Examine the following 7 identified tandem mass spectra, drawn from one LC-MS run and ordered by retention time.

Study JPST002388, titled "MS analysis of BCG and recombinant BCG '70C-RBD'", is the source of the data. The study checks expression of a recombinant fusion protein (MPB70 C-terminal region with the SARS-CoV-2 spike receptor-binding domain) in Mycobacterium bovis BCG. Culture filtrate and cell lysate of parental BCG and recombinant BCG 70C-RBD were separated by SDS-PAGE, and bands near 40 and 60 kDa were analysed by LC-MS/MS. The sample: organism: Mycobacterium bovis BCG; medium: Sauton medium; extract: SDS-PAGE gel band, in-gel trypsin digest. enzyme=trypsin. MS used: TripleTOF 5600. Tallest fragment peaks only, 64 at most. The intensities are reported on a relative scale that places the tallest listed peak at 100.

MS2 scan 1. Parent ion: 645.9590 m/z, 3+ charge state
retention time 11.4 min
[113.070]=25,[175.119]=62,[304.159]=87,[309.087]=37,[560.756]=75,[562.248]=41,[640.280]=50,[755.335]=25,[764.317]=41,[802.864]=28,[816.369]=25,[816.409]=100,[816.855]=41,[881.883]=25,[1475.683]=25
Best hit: RLTSAGDDAERSDEEER
Confidence in the match: good
Mods: none
Calculated mass: 1934.8566 Da
Ion assignments:
[113.070]=25 (?),[175.119]=62 (y1),[304.159]=87 (y2),[309.087]=37 (?),[560.756]=75 (y9²⁺),[562.248]=41 (y4),[640.280]=50 (precursor-NH3³⁺),[755.335]=25 (?),[764.317]=41 (y6),[802.864]=28 (?),[816.369]=25 (b8),[816.409]=100 (?),[816.855]=41 (b15²⁺),[881.883]=25 (y16-NH3²⁺),[1475.683]=25 (?)

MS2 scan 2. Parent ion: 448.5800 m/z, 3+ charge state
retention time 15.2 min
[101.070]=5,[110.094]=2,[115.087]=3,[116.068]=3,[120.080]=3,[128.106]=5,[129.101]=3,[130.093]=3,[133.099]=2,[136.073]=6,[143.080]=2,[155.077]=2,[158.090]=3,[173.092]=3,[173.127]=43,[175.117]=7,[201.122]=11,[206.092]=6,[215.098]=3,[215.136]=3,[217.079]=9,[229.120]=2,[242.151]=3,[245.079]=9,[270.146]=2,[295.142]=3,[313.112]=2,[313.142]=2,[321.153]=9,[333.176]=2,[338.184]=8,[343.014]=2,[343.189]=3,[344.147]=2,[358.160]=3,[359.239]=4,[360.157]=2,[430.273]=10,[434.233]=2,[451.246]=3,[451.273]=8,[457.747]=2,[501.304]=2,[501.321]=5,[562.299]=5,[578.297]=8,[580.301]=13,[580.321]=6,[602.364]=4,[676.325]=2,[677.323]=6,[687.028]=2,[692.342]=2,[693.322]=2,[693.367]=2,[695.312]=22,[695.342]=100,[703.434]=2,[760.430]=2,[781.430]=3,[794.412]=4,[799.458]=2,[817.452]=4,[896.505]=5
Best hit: AAVTSPGGTTAAALR
Confidence in the match: good
Mods: none
Calculated mass: 1342.7205 Da
Ion assignments:
[101.070]=5 (?),[110.094]=2 (?),[115.087]=3 (a2),[116.068]=3 (?),[120.080]=3 (?),[128.106]=5 (?),[129.101]=3 (?),[130.093]=3 (?),[133.099]=2 (?),[136.073]=6 (?),[143.080]=2 (b2),[155.077]=2 (?),[158.090]=3 (y1-NH3),[173.092]=3 (?),[173.127]=43 (?),[175.117]=7 (y1),[201.122]=11 (?),[206.092]=6 (?),[215.098]=3 (?),[215.136]=3 (?),[217.079]=9 (?),[229.120]=2 (?),[242.151]=3 (b3),[245.079]=9 (?),[270.146]=2 (?),[295.142]=3 (?),[313.112]=2 (?),[313.142]=2 (?),[321.153]=9 (?),[333.176]=2 (?),[338.184]=8 (?),[343.014]=2 (?),[343.189]=3 (?),[344.147]=2 (?),[358.160]=3 (?),[359.239]=4 (y3),[360.157]=2 (?),[430.273]=10 (y4),[434.233]=2 (?),[451.246]=3 (?),[451.273]=8 (?),[457.747]=2 (?),[501.304]=2 (?),[501.321]=5 (y5),[562.299]=5 (?),[578.297]=8 (?),[580.301]=13 (?),[580.321]=6 (?),[602.364]=4 (y6),[676.325]=2 (?),[677.323]=6 (?),[687.028]=2 (?),[692.342]=2 (?),[693.322]=2 (?),[693.367]=2 (?),[695.312]=22 (?),[695.342]=100 (?),[703.434]=2 (?),[760.430]=2 (y8),[781.430]=3 (?),[794.412]=4 (?),[799.458]=2 (?),[817.452]=4 (y9),[896.505]=5 (y10-H2O)

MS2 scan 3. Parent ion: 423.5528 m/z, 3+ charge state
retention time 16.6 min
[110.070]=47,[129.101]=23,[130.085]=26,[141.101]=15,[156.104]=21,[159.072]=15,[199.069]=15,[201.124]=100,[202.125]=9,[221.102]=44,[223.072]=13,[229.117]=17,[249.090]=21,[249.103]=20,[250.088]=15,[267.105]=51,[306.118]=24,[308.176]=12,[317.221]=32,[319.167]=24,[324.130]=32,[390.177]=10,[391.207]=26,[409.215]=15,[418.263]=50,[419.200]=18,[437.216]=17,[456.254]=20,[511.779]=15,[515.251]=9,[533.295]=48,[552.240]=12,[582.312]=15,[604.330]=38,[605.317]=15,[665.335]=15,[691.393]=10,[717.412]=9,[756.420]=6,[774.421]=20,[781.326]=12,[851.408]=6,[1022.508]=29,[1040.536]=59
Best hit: DIEHGIADTGIK
Confidence in the match: firm
Mods: none
Calculated mass: 1267.6408 Da
Ion assignments:
[110.070]=47 (H immonium),[129.101]=23 (y1-H2O),[130.085]=26 (y1-NH3),[141.101]=15 (?),[156.104]=21 (?),[159.072]=15 (?),[199.069]=15 (?),[201.124]=100 (a2),[202.125]=9 (a2+i),[221.102]=44 (?),[223.072]=13 (?),[229.117]=17 (b2),[249.090]=21 (?),[249.103]=20 (?),[250.088]=15 (?),[267.105]=51 (?),[306.118]=24 (EHG-H2O internal),[308.176]=12 (?),[317.221]=32 (y3),[319.167]=24 (?),[324.130]=32 (EHG internal),[390.177]=10 (?),[391.207]=26 (?),[409.215]=15 (?),[418.263]=50 (y4),[419.200]=18 (?),[437.216]=17 (IEHG internal),[456.254]=20 (y9²⁺),[511.779]=15 (?),[515.251]=9 (?),[533.295]=48 (y5),[552.240]=12 (b5),[582.312]=15 (?),[604.330]=38 (y6),[605.317]=15 (?),[665.335]=15 (b6),[691.393]=10 (?),[717.412]=9 (y7),[756.420]=6 (y8-H2O),[774.421]=20 (y8),[781.326]=12 (?),[851.408]=6 (?),[1022.508]=29 (y10-H2O),[1040.536]=59 (y10)

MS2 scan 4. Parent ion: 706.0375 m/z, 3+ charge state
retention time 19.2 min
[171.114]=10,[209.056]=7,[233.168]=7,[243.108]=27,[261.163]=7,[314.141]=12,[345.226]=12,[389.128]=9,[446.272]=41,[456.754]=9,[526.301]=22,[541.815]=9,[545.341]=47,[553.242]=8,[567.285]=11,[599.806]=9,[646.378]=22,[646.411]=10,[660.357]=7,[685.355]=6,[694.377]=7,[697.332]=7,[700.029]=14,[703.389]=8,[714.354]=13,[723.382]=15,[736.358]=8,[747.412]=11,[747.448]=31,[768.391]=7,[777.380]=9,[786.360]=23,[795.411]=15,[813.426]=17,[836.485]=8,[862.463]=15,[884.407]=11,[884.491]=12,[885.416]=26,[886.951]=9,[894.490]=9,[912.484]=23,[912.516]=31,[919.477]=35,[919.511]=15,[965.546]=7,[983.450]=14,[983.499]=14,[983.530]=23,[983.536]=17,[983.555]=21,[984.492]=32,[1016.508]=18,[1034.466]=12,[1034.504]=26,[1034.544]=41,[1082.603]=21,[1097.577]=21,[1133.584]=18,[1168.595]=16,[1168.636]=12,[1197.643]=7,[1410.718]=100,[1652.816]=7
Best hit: FLTNHTVVAVDGDTTVTGLR
Confidence in the match: firm
Mods: none
Calculated mass: 2115.0960 Da
Ion assignments:
[171.114]=10 (VA internal),[209.056]=7 (?),[233.168]=7 (a2),[243.108]=27 (?),[261.163]=7 (b2),[314.141]=12 (?),[345.226]=12 (y3),[389.128]=9 (DGDT internal),[446.272]=41 (y4),[456.754]=9 (b8²⁺),[526.301]=22 (?),[541.815]=9 (?),[545.341]=47 (y5),[553.242]=8 (?),[567.285]=11 (y11²⁺),[599.806]=9 (?),[646.378]=22 (y6),[646.411]=10 (?),[660.357]=7 (?),[685.355]=6 (?),[694.377]=7 (?),[697.332]=7 (b6-NH3),[700.029]=14 (precursor-H2O³⁺),[703.389]=8 (?),[714.354]=13 (b6),[723.382]=15 (?),[736.358]=8 (?),[747.412]=11 (?),[747.448]=31 (y7),[768.391]=7 (?),[777.380]=9 (b15-H2O²⁺),[786.360]=23 (?),[795.411]=15 (b7-H2O),[813.426]=17 (b7),[836.485]=8 (?),[862.463]=15 (y8),[884.407]=11 (?),[884.491]=12 (?),[885.416]=26 (?),[886.951]=9 (?),[894.490]=9 (b8-H2O),[912.484]=23 (b8),[912.516]=31 (?),[919.477]=35 (y9),[919.511]=15 (?),[965.546]=7 (?),[983.450]=14 (?),[983.499]=14 (?),[983.530]=23 (b9),[983.536]=17 (?),[983.555]=21 (?),[984.492]=32 (?),[1016.508]=18 (y10-H2O),[1034.466]=12 (?),[1034.504]=26 (y10),[1034.544]=41 (?),[1082.603]=21 (b10),[1097.577]=21 (?),[1133.584]=18 (y11),[1168.595]=16 (?),[1168.636]=12 (?),[1197.643]=7 (b11),[1410.718]=100 (?),[1652.816]=7 (b16-H2O)

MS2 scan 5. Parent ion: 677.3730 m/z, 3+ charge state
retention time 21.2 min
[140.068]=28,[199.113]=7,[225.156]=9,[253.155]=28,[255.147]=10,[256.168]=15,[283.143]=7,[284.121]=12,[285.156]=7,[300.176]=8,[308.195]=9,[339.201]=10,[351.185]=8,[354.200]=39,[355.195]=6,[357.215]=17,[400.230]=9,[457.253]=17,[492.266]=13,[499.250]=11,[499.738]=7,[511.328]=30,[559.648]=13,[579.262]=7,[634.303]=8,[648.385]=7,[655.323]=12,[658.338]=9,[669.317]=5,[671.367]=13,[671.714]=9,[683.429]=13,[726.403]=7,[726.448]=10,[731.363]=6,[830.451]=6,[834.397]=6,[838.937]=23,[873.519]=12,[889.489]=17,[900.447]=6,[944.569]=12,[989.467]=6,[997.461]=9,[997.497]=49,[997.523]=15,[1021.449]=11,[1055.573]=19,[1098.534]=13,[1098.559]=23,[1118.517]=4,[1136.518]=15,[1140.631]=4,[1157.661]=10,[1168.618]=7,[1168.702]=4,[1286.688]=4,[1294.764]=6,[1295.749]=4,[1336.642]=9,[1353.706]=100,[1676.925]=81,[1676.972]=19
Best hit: [Acetyl]-PLTPADVHNVAFSKPPIGK
Confidence in the match: good
Mods: acetylation on the N-terminus
Calculated mass: 2029.0997 Da
Ion assignments:
[140.068]=28 (b1),[199.113]=7 (?),[225.156]=9 (a2),[253.155]=28 (b2),[255.147]=10 (?),[256.168]=15 (y5²⁺),[283.143]=7 (?),[284.121]=12 (?),[285.156]=7 (NVA internal),[300.176]=8 (?),[308.195]=9 (?),[339.201]=10 (?),[351.185]=8 (?),[354.200]=39 (b3),[355.195]=6 (?),[357.215]=17 (?),[400.230]=9 (?),[457.253]=17 (?),[492.266]=13 (?),[499.250]=11 (?),[499.738]=7 (?),[511.328]=30 (y5),[559.648]=13 (?),[579.262]=7 (?),[634.303]=8 (?),[648.385]=7 (?),[655.323]=12 (?),[658.338]=9 (?),[669.317]=5 (?),[671.367]=13 (precursor-H2O³⁺),[671.714]=9 (?),[683.429]=13 (?),[726.403]=7 (?),[726.448]=10 (y7),[731.363]=6 (?),[830.451]=6 (y16-NH3²⁺),[834.397]=6 (?),[838.937]=23 (?),[873.519]=12 (y8),[889.489]=17 (y17²⁺),[900.447]=6 (?),[944.569]=12 (y9),[989.467]=6 (?),[997.461]=9 (?),[997.497]=49 (?),[997.523]=15 (?),[1021.449]=11 (?),[1055.573]=19 (?),[1098.534]=13 (?),[1098.559]=23 (?),[1118.517]=4 (?),[1136.518]=15 (?),[1140.631]=4 (y11-NH3),[1157.661]=10 (y11),[1168.618]=7 (?),[1168.702]=4 (?),[1286.688]=4 (?),[1294.764]=6 (?),[1295.749]=4 (?),[1336.642]=9 (?),[1353.706]=100 (?),[1676.925]=81 (y16),[1676.972]=19 (?)

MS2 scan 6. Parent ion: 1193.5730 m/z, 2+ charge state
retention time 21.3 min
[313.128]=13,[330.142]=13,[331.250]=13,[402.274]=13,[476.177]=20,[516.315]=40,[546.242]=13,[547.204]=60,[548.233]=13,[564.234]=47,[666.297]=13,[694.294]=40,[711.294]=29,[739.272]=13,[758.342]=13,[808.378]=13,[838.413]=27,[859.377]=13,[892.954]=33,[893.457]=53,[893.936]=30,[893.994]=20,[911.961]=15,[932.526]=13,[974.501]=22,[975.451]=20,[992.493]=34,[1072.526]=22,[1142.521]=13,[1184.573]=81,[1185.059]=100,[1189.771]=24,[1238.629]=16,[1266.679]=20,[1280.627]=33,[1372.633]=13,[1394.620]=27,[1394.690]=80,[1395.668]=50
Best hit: QNSYAFPAINC[Carbamidomethyl]TSSETVNAAIK
Confidence in the match: good
Mods: carbamidomethylation on C11
Calculated mass: 2385.1271 Da
Ion assignments:
[313.128]=13 (?),[330.142]=13 (b3),[331.250]=13 (?),[402.274]=13 (y4),[476.177]=20 (b4-NH3),[516.315]=40 (y5),[546.242]=13 (b5-H2O),[547.204]=60 (?),[548.233]=13 (?),[564.234]=47 (?),[666.297]=13 (?),[694.294]=40 (b6-NH3),[711.294]=29 (?),[739.272]=13 (?),[758.342]=13 (?),[808.378]=13 (b7),[838.413]=27 (y16²⁺),[859.377]=13 (?),[892.954]=33 (?),[893.457]=53 (?),[893.936]=30 (?),[893.994]=20 (?),[911.961]=15 (y17²⁺),[932.526]=13 (y9),[974.501]=22 (?),[975.451]=20 (b9-NH3),[992.493]=34 (b9),[1072.526]=22 (y20²⁺),[1142.521]=13 (?),[1184.573]=81 (precursor-H2O²⁺),[1185.059]=100 (precursor-NH3²⁺),[1189.771]=24 (?),[1238.629]=16 (?),[1266.679]=20 (?),[1280.627]=33 (y12),[1372.633]=13 (?),[1394.620]=27 (?),[1394.690]=80 (y13),[1395.668]=50 (?)

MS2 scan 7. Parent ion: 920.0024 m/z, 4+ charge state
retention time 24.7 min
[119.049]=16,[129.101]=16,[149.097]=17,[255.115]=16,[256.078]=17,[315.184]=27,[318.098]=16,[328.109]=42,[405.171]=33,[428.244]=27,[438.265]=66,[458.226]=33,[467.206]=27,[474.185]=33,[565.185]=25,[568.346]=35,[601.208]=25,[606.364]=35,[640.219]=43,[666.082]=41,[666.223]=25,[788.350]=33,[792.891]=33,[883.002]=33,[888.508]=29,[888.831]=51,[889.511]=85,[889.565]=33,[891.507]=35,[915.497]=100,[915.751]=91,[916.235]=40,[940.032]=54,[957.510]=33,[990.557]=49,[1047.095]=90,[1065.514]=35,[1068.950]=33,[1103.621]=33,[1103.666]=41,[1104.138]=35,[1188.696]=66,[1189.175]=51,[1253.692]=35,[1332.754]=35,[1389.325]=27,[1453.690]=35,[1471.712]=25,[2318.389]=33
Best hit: QSEEGSGIILSAEGLILTNNHVIAAAAKPPLGSPPPK
Confidence in the match: good
Mods: none
Calculated mass: 3675.9836 Da
Ion assignments:
[119.049]=16 (?),[129.101]=16 (y1-H2O),[149.097]=17 (?),[255.115]=16 (?),[256.078]=17 (?),[315.184]=27 (?),[318.098]=16 (?),[328.109]=42 (b3-NH3),[405.171]=33 (?),[428.244]=27 (?),[438.265]=66 (y4),[458.226]=33 (?),[467.206]=27 (?),[474.185]=33 (b4),[565.185]=25 (?),[568.346]=35 (?),[601.208]=25 (b6-NH3),[606.364]=35 (?),[640.219]=43 (?),[666.082]=41 (?),[666.223]=25 (?),[788.350]=33 (b8),[792.891]=33 (?),[883.002]=33 (y18²⁺),[888.508]=29 (y27³⁺),[888.831]=51 (?),[889.511]=85 (y9),[889.565]=33 (?),[891.507]=35 (?),[915.497]=100 (precursor-H2O⁴⁺),[915.751]=91 (precursor-NH3⁴⁺),[916.235]=40 (?),[940.032]=54 (y19²⁺),[957.510]=33 (?),[990.557]=49 (y20²⁺),[1047.095]=90 (y21²⁺),[1065.514]=35 (?),[1068.950]=33 (?),[1103.621]=33 (y22²⁺),[1103.666]=41 (?),[1104.138]=35 (?),[1188.696]=66 (y24²⁺),[1189.175]=51 (?),[1253.692]=35 (?),[1332.754]=35 (?),[1389.325]=27 (?),[1453.690]=35 (b15-H2O),[1471.712]=25 (b15),[2318.389]=33 (?)